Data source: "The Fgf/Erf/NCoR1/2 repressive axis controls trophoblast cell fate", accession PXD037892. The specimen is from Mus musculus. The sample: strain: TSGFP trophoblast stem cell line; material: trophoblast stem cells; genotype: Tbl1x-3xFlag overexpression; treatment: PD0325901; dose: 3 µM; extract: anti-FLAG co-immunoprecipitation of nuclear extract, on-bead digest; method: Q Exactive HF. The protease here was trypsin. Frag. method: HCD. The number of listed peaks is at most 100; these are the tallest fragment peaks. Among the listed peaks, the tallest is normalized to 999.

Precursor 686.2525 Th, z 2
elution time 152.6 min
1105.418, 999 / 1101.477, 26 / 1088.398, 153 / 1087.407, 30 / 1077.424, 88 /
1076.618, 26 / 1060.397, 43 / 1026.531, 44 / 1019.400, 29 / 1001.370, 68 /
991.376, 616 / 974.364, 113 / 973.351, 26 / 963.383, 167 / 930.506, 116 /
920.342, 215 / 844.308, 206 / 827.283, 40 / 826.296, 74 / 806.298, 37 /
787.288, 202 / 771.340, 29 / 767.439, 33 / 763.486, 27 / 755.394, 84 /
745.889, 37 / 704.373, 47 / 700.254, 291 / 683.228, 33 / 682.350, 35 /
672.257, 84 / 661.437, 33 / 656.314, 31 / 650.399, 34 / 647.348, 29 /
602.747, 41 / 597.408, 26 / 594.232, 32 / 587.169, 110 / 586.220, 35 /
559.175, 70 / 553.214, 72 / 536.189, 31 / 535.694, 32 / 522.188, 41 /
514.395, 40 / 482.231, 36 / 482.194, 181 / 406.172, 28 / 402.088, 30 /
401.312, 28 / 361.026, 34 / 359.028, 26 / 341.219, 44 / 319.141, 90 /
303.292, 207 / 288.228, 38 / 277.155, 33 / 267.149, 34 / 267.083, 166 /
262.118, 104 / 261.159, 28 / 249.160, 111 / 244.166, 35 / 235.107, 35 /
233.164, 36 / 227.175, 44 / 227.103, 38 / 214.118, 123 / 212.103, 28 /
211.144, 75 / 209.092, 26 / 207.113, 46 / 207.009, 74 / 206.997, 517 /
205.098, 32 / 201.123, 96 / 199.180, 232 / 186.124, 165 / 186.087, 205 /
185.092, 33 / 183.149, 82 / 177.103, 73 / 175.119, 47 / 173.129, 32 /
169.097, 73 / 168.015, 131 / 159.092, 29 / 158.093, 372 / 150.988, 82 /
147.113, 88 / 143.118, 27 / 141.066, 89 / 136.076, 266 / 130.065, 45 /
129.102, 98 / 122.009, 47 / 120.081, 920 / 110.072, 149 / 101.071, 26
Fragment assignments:
168.015	y1 +C(+45.99)
267.083	y2 +V
186.087	b2 +NA
587.169	b5 +C(+45.99)DH
700.254	b6 +L
787.288	b7 +S
844.308	b8 +G
991.376	b9 +F
1105.418	b10 +N
553.214	b10^2
602.747	b11^2 +V
1019.400	y9-18
683.228	b6-17
826.296	b8-18
827.283	b8-17
1087.407	b10-18
1088.398	b10-17
594.232	b11-17^2
158.093	a2
559.175	a5
672.257	a6
963.383	a9
1077.424	a10
173.129	internal LS-28
177.103	internal GF-28
186.124	internal NV-28
201.123	internal LS
205.098	internal GF
214.118	internal NV
262.118	internal FN
319.141	internal GFN
402.088	internal C(+45.99)DH
406.172	internal SGFN
110.072	H immonium
120.081	F immonium
Plausible peptides:
1. NAC(+45.99)DHLSGFNVC(+45.99): 0.99
Mods: methylthio (MMTS) blocking on C3 and methylthio (MMTS) blocking on C12; Precursor error: +2.1 ppm; Share of listed intensity explained: 58%; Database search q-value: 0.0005; Protein's organism: Mus musculus